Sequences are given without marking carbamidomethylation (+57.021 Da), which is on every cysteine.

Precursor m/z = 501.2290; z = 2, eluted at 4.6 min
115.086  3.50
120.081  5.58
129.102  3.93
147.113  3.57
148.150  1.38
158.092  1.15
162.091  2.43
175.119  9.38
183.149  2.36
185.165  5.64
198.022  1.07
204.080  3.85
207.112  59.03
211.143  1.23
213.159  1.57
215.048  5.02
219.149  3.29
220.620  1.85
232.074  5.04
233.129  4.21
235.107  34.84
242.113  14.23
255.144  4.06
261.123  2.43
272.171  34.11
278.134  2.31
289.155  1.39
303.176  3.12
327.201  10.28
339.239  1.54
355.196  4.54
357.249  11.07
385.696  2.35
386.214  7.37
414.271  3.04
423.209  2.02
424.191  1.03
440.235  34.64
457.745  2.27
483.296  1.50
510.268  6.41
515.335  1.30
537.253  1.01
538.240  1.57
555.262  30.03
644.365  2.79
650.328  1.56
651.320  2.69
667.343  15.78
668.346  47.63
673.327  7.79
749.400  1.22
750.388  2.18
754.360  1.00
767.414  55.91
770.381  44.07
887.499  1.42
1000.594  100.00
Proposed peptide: ACPYYTAR
Probability: 90%
Other possibilities: n/a
Modifications: only the fixed ones
Theoretical neutral mass: 1000.4437 Da
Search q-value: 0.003
Measured neutral mass: 1000.443 Da
Order taken from the database: A1-C2, Y5-A7
Peak labels: 175.119 y1, 510.268 y4, 673.327 y5, 770.381 y6, 385.696 y6^2, 232.074 b2, 158.092 y1-17, 204.080 a2
Likely co-fragmented peptide: SFVIDHQR/2 at m/z 501.26, with 235.107 b2, 303.176 y2, 440.235 y3, 555.262 y4, 668.346 y5, 767.414 y6

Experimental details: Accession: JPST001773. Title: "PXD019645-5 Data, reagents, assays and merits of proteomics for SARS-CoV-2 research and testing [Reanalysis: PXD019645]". Proteins were subjected to digestion with trypsin. Spectrometer: Orbitrap Fusion Lumos.